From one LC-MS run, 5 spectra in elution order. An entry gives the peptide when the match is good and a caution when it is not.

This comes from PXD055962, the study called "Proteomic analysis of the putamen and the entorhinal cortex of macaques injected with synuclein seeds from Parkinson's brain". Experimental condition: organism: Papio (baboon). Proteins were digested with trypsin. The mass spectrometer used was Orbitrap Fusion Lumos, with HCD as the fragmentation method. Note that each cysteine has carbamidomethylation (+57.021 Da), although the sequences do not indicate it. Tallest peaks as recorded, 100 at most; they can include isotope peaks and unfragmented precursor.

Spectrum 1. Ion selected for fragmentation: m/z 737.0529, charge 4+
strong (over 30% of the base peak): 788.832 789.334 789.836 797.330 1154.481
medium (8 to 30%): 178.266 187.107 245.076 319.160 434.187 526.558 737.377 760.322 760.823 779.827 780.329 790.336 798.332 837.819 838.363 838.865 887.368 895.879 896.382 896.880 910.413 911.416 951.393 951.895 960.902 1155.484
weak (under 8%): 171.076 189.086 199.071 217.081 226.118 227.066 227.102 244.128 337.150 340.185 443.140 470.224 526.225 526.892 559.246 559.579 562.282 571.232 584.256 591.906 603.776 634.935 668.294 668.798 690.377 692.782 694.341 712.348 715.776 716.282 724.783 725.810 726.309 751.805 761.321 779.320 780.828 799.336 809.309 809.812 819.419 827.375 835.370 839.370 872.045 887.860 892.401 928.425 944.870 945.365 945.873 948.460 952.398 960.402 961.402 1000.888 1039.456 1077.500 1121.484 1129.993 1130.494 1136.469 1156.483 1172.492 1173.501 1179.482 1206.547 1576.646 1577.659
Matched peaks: a2 189.086, b2-18 199.071, b2 217.081, int(ED-18) 227.066, int(PE) 227.102, y2-18 244.128, int(ED) 245.076, y3 319.160, int(PEI) 340.185, y4 434.187, b4-18 443.140, int(EDKP) 470.224, y5 562.282, b5-18 571.232, int(PEIED) 584.256, y15^3+ 591.906, y10^2+ 603.776, y11^2+ 668.294, y11^2+ isotope 668.798, y6 690.377, y12^2+ 725.810, y12^2+ isotope 726.309, y13-98^2+ 760.322, y13-98^2+ isotope 760.823, y13-98^2+ 2nd isotope 761.321, y14-98^2+ 788.832, y14-98^2+ isotope 789.334, y14-98^2+ 2nd isotope 789.836, y14-98^2+ 3rd isotope 790.336, b7-18 797.330, b7-18 isotope 798.332, b7-18 2nd isotope 799.336, y13^2+ 809.309, y13^2+ isotope 809.812, y7 819.419, y14^2+ 837.819, y15-98^2+ 838.363, y15-98^2+ isotope 838.865, y15-98^2+ 2nd isotope 839.370, y16-98^2+ 895.879, y16-98^2+ isotope 896.382, y16-98^2+ 2nd isotope 896.880, b8-18 910.413, b8-18 isotope 911.416, b8 928.425, y16^2+ 944.870, y16^2+ isotope 945.365, y16^2+ 2nd isotope 945.873, y8 948.460, y17-98^2+ 960.402, y17-98^2+ isotope 960.902, y17-98^2+ 2nd isotope 961.402, b9-18 1039.456, y9 1077.500, y20-98^2+ 1129.993, y20-98^2+ isotope 1130.494, b10-18 1154.481, b10-18 isotope 1155.484, b10-18 2nd isotope 1156.483, b10 1172.492, b10 isotope 1173.501, y10 1206.547, y14-98 1576.646, y14-98 isotope 1577.659
Putative IDs:
1. ESEDKPEIEDVGS(ph)DEEEEEKKDGDK, 99%

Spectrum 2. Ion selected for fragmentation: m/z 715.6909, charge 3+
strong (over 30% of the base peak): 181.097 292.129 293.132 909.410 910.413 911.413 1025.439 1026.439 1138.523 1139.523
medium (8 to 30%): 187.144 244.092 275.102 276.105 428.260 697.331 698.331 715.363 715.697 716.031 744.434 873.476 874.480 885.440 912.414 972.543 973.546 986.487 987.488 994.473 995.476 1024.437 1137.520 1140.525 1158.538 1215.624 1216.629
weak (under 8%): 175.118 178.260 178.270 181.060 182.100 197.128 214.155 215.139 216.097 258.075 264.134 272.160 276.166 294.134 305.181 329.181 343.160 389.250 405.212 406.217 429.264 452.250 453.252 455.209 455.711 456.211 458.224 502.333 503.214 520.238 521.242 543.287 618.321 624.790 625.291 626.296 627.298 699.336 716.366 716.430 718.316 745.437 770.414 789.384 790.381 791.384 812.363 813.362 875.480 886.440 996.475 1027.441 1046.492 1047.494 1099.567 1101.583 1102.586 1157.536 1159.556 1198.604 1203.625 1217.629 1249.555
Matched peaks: y1 175.118, y4 428.260, y4 isotope 429.264, y5 543.287, b7 718.316, y7 770.414, y8 885.440, y8 isotope 886.440, y9 986.487, y9 isotope 987.488, b10 1046.492, b10 isotope 1047.494, y10 1099.567
Putative IDs:
1. KACADATLSQITN(deam)NIDPVGR, 85%

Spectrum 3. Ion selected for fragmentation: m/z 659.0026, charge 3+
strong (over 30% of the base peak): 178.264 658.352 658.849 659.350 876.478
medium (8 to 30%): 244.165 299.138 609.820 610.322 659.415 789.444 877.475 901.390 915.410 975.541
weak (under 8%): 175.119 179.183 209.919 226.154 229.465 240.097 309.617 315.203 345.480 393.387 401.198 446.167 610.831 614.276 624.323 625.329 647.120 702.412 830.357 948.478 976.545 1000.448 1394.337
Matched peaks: b2-18 240.097, b6 614.276, y7 702.412, y8 789.444, b8 830.357, y9 876.478, y9 isotope 877.475, b9 901.390, y10 975.541, y10 isotope 976.545, b10 1000.448
Putative IDs:
1. EQAN(deam)AVSEAVVSSVNTVAAK, 85%

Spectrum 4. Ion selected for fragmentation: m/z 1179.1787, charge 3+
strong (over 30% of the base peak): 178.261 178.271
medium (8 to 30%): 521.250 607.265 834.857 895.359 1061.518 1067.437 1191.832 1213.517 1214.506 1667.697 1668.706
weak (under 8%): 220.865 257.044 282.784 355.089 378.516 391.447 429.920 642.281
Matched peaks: b11-17^2+ 607.265, b12-18^2+ 642.281, y8 895.359, y10 1067.437, b11-17 1213.517, y11 1214.506, y16 1667.697, y16 isotope 1668.706
Putative IDs:
1. QTFTGHESDINAICFFPNGNAFATGSD(me)DATCR, 15%
2. QTFTGHESDINAICFFPNGNAFATGSDD(me)ATCR, 15%
3. QTFTGHESDINAICFFPNGNAFATGSDDATCR(me), 10%
Too few site-determining ions to place the modification firmly.

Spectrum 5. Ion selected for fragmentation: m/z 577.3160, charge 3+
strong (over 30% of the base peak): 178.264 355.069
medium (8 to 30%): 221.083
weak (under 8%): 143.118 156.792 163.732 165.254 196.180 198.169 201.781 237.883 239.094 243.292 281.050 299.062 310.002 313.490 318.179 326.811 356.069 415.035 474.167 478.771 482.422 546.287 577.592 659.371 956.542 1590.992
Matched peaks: nothing assigned
Putative IDs: unassigned